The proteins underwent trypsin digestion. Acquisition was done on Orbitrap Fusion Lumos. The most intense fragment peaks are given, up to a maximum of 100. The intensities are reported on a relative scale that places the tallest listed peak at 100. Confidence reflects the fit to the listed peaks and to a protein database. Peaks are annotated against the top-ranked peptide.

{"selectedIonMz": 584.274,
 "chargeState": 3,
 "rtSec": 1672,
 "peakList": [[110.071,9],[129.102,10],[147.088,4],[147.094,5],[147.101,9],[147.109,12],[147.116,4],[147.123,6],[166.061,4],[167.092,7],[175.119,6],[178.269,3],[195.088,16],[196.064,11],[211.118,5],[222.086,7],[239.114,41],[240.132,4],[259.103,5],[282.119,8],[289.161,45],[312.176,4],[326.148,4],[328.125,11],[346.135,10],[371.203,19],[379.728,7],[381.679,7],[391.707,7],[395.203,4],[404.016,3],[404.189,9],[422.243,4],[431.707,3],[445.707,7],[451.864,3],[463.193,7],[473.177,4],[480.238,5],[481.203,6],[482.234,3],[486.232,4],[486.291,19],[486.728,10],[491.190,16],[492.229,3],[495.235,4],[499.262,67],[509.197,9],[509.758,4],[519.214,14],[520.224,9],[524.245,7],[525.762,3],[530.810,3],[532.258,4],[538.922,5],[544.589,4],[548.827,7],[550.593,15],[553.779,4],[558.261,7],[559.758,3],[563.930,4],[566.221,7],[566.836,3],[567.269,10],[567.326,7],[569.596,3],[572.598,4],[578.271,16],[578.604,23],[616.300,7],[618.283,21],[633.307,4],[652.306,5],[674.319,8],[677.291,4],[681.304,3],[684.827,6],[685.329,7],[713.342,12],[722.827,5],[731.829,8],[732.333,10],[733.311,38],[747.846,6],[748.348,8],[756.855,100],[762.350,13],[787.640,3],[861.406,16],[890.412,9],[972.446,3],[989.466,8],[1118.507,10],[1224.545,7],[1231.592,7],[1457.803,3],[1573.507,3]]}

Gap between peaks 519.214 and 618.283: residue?
The residue matching the gap of 99.069 is valine (V), residue mass 99.068.

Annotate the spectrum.
175.119 [y1], 289.161 [y2], 404.189 [y3], 519.214 [y4], 618.283 [y5], 733.311 [y6], 861.406 [y7], 989.466 [y8], 495.235 [y8^2+], 1118.507 [y9], 559.758 [y9^2+], 1231.592 [y10], 616.300 [y10^2+], 684.827 [y11^2+], 713.342 [y12^2+], 756.855 [y13^2+], 550.593 [y14^3+], 239.114 [b2], 326.148 [b3], 520.224 [b5], 633.307 [b6], 762.350 [b7], 381.679 [b7^2+], 890.412 [b8], 445.707 [b8^2+], 509.758 [b9^2+], 567.269 [b10^2+], 674.319 [b12^2+], 731.829 [b13^2+], 972.446 [y8-17], 486.232 [y8-18^2+], 486.728 [y8-17^2+], 747.846 [y13-18^2+], 748.348 [y13-17^2+], 558.261 [b10-18^2+], 722.827 [b13-18^2+], 211.118 [a2], 492.229 [a5], 578.271 [parent-18^3+], 578.604 [parent-17^3+], 167.092 [internal-GH-28], 195.088 [internal-GH], 282.119 [internal-HSG], 395.203 [internal-SGHL], 110.071 [immonium H], 685.329 [y11^2+ isotope], 732.333 [b13^2+ isotope]

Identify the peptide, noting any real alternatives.
THSGHLEQKDVDDNR - 99%